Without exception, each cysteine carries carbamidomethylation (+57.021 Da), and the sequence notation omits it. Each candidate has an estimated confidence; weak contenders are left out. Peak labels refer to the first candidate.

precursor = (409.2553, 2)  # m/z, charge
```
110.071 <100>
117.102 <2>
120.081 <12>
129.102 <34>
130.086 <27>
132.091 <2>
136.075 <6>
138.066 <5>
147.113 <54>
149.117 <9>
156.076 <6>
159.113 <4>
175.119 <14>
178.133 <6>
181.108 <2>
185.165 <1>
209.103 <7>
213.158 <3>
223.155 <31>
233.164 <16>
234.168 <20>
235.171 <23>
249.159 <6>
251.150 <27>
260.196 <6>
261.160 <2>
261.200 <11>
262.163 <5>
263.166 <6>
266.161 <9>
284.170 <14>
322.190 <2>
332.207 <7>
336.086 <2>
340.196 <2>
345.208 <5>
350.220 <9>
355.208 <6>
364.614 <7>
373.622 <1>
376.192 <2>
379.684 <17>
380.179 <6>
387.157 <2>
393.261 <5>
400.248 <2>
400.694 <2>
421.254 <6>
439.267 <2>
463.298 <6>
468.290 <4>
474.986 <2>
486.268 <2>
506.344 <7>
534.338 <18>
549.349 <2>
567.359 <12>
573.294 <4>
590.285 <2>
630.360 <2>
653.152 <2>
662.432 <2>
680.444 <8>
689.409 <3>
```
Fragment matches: 147.113: y1 | 284.170: y2 | 355.208: y3 | 468.290: y4 | 567.359: y5 | 680.444: y6 | 251.150: b2 | 350.220: b3 | 463.298: b4 | 534.338: b5 | 129.102: y1-H2O | 130.086: y1-NH3 | 266.161: y2-H2O | 332.207: b3-H2O | 223.155: a2 | 506.344: a5 | 400.248: prec-H2O 2+ | 181.108: AH-CO internal | 185.165: LV-CO internal | 209.103: AH internal | 213.158: LV internal | 421.254: VLAH internal | 110.071: imm H
Best match: HLVLAHK
Match confidence: 99%
PTMs: none
Chemical formula: C38H64N12O8
Theoretical neutral mass: 816.4970 Da
Mass error: -1.2 ppm
Intensity explained: 63%
Cleavages seen: 6 of 6
Measured neutral mass: 816.496 Da
Residues whose order the peaks leave open: none

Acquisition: Protease: trypsin. The spectra were recorded on Q Exactive.